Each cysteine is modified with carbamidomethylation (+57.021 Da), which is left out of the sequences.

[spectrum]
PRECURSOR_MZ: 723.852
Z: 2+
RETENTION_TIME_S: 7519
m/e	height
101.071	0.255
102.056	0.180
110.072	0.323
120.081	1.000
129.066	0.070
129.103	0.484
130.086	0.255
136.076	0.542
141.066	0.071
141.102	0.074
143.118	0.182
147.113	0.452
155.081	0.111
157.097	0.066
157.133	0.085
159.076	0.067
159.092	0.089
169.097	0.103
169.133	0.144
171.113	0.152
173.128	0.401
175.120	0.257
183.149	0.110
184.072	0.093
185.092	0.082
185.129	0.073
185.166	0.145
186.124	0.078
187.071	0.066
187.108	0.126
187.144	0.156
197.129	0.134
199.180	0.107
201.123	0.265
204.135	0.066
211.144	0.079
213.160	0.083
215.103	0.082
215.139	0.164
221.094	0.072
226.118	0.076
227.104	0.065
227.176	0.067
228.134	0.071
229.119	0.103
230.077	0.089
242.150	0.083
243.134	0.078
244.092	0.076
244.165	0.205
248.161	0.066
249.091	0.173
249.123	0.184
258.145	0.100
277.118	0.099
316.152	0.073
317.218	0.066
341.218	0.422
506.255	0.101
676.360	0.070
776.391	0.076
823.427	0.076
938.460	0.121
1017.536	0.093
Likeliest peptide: M[+15.9949]TFIDFGLSSQGK
ID confidence: 0.99
Other contenders: none
Mods: oxidation on M1
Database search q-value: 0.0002
Protein match: non-specific serine/threonine protein kinase (CELE_F52C12.6, B5WWL2)
Position in protein: 169-181
Taxon: Caenorhabditis elegans
Measured neutral mass: 1445.689 Da
Residues the ladder does not order: M1-T2, F3-I4, G7-L8, S9-Q11
Peak labels:
immonium Q: 101.071
immonium F: 120.081
y1-H2O: 129.103
y1-NH3: 130.086
y1: 147.113
b2-CH4SO: 185.092
y2-H2O: 186.124
y2-NH3: 187.108
y2: 204.135
a2: 221.094
b2: 249.091
GLS internal: 258.145
y5: 506.255
y7: 676.360
y8: 823.427
y9: 938.460

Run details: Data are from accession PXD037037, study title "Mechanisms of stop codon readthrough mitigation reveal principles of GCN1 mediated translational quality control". The study's record names Caenorhabditis elegans and Homo sapiens. Digested with trypsin. Fragmentation was carried out by HCD, with Q Exactive HF as the instrument.